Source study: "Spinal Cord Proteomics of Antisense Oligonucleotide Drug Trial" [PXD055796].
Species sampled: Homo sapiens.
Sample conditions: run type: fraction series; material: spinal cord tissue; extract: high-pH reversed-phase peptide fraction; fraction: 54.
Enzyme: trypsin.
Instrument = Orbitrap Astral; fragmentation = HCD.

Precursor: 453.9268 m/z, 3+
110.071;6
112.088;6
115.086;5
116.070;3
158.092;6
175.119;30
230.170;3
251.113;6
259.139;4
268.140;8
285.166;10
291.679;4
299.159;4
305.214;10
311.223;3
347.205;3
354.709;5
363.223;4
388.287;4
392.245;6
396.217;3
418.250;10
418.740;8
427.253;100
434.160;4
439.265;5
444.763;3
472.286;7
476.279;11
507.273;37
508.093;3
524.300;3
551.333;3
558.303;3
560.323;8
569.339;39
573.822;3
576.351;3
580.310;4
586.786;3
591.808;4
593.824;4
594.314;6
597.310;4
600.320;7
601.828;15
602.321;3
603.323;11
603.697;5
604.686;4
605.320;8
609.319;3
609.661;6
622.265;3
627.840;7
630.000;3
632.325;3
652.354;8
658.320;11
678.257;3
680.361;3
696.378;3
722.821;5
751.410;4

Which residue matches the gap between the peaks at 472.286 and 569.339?
gap=97.053; residue=proline (P); residue mass=97.053

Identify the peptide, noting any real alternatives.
{"[TMTpro]-SDQRPPVTR": "99%"}

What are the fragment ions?
112.088: immonium R-NH3; 158.092: y1-NH3; 175.119: y1; 259.139: y2-NH3; 285.166: int(QR); 305.214: intact tag; 354.709: y6-NH3 2+; 363.223: y6 2+; 392.245: b1; 396.217: b4 2+; 418.250: y7-H2O 2+; 418.740: y7-NH3 2+; 427.253: y7 2+; 472.286: y4; 507.273: b2; 551.333: y5-H2O; 569.339: y5

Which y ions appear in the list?
y1, y4, y5, y6 and y7.

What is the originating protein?
Inositol polyphosphate-4-phosphatase type I A (INPP4A, Q96PE3), residues 177 to 185.

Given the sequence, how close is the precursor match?
With a calculated m/z of 453.9270, the error comes to -0.4 ppm.

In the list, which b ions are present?
b1, b2 and b4.